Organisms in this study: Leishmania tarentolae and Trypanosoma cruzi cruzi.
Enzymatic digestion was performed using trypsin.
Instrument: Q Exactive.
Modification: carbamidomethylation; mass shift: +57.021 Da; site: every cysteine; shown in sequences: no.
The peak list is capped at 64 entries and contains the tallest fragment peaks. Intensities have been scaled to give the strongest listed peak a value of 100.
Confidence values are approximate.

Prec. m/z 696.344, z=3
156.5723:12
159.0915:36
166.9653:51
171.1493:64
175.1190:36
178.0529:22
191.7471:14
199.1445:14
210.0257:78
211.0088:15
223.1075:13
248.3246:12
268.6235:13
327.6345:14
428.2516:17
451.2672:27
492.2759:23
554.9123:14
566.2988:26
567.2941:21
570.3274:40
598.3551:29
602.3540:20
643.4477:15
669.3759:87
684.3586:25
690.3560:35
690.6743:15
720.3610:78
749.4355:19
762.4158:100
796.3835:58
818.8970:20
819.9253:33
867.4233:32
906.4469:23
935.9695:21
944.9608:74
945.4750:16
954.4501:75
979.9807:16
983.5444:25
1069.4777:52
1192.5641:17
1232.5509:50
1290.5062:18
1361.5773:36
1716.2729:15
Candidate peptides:
* KGIDALKEYDSATEDIYR 90%
Formula: C91H143N23O33 | Monoisotopic mass: 2086.0219 Da | Matched intensity: 35% | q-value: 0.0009 | Precursor neutral mass: 2086.010 Da | Residues the ladder does not order: G2-L6, T13-E14, I16-Y17
Peak labels: y8 = 954.4501, y6 = 796.3835, y9 = 1069.4777, y10 = 1232.5509, y1 = 175.1190, y11 = 1361.5773, precursor-H2O^3 = 690.3560, y7 = 867.4233, b6 = 598.3551, y3 = 451.2672, y4 = 566.2988, b10^2 = 567.2941, b15^2 = 818.8970, b8^2 = 428.2516, y17^2 = 979.9807, precursor-NH3^3 = 690.6743